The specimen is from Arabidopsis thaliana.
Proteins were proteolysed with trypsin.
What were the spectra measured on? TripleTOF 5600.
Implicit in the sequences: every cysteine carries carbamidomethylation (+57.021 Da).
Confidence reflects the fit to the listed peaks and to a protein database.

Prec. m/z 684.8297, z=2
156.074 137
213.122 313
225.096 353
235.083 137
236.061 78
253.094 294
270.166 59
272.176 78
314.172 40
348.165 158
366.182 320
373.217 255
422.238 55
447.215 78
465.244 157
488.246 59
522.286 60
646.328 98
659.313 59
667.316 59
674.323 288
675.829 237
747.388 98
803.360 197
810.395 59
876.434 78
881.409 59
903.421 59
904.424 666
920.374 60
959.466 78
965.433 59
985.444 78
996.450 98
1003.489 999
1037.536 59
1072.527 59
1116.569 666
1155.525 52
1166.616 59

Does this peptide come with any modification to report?
Yes. To be listed: deamidation on N1.

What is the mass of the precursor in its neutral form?
Taking the proton mass 1.00728 off the m/z and then multiplying by 2 gives 1367.645 Da.

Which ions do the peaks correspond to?
272.176 y2 +PR
373.217 y3 +T
488.246 y4 +D
674.323 y5 +W
803.360 y6 +E
904.424 y7 +T
1003.489 y8 +V
1116.569 y9 +I
253.094 b2 +N[Deamidated]H
366.182 b3 +I
465.244 b4 +V
348.165 b6 2+ +TE
881.409 b7 +W
996.450 b8 +D
235.083 b2-H2O
225.096 a2
675.829 parent-H2O 2+

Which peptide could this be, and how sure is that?
1. N[Deamidated]HIVTEWDTPR | 0.98

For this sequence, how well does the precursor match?
The calculated value is m/z 684.8308, and the resulting error is -1.6 ppm.